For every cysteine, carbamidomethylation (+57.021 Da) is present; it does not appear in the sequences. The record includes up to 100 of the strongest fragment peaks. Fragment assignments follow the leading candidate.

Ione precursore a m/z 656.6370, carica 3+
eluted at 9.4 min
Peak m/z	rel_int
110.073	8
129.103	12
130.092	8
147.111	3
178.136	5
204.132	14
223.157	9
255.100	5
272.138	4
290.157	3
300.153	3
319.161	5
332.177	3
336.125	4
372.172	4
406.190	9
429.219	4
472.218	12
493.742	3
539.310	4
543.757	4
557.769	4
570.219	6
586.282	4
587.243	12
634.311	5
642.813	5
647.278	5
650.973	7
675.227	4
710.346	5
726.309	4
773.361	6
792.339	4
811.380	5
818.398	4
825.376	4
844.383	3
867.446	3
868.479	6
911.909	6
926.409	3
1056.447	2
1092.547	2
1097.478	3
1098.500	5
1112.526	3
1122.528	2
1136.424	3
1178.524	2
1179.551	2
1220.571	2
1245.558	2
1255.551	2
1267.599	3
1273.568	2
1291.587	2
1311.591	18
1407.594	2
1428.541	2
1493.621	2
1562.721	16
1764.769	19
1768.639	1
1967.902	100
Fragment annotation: 147.111 y1+ +K, 204.132 y2+ +G, 319.161 y3+ +D, 406.190 y4+ +S, 272.138 b2+ +RD, 472.218 b4+ +AE, 587.243 b5+ +D, 372.172 b6++ +R, 557.769 b9++ +LEE, 642.813 b11++ +LG, 1562.721 b13+ +YD, 825.376 b14++ +S, 1764.769 b15+ +D, 129.103 y1-H2O+, 570.219 b5-NH3+, 726.309 b6-NH3+, 1097.478 b9-NH3+, 1267.599 b11-NH3+, 634.311 b11-NH3++, 650.973 precursor-NH3+++, 1967.902 precursor+
Assignment: RDAEDRLEELGYDSDGK
Conf.: high, 99%
Chemical formula: C80H126N24O34
Share of listed intensity explained: 59%
Bonds covered: 10 of 16
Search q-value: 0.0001

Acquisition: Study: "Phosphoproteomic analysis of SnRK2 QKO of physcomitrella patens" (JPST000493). Protein cleavage by trypsin. Instrument = TripleTOF 5600.